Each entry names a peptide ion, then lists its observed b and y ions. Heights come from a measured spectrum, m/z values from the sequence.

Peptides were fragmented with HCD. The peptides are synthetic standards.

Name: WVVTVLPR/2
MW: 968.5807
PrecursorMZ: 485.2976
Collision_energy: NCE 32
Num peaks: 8
175.119 3 y1
272.172 9 y2
286.155 31 b2
385.256 9 y3
484.324 12 y4
585.372 43 y5
684.440 100 y6
783.509 19 y7

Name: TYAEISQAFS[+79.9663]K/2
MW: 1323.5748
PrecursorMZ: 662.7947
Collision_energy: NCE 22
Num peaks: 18
147.113 4 y1
265.118 58 b2
314.111 8 y2
336.155 20 b3
461.180 5 y3
465.198 28 b4
530.739 5 y9++
532.217 11 y4
578.282 17 b5
612.271 7 y10++
660.275 5 y5
665.314 3 b6
747.307 49 y6
860.391 33 y7
864.410 4 b8
989.434 24 y8
1011.478 3 b9
1060.471 100 y9

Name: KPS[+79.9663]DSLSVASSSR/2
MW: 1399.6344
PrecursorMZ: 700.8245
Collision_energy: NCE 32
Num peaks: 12
175.119 11 y1
226.155 100 b2
349.183 5 y3
436.215 7 y4
507.252 20 y5
508.180 6 b4
636.777 12 y12++
693.353 38 y7
806.437 17 y8
893.469 38 y9
1008.496 38 y10
1175.494 29 y11

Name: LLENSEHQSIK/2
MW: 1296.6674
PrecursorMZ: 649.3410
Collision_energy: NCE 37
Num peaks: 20
147.113 64 y1
227.175 100 b2
260.197 17 y2
306.677 7 y5++
347.229 28 y3
356.218 7 b3
414.714 5 y7++
471.736 21 y8++
475.287 34 y4
536.257 17 y9++
592.799 15 y10++
612.346 77 y5
741.389 21 y6
823.394 7 b7
828.421 48 y7
942.464 70 y8
951.453 15 b8
1038.485 13 b9
1071.506 91 y9
1184.591 12 y10

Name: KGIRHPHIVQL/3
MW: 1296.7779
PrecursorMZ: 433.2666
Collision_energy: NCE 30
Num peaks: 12
132.102 32 y1
260.160 7 y2
296.688 2 b5++
413.743 83 b7++
422.245 10 y7++
455.309 1 b4
470.285 86 b8++
519.820 100 b9++
583.849 46 b10++
585.349 6 y10++
592.368 9 b5
826.479 3 b7

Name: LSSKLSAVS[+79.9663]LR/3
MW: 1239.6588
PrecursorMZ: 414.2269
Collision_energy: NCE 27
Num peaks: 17
175.119 40 y1
201.123 39 b2
277.639 6 y4++
288.203 73 y2
313.157 6 y5++
416.250 100 b4
455.201 37 y3
477.263 17 y8++
520.779 41 y9++
529.334 11 b5
554.270 9 y4
564.295 82 y10++
616.366 26 b6
625.307 20 y5
687.404 20 b7
712.339 80 y6
825.423 59 y7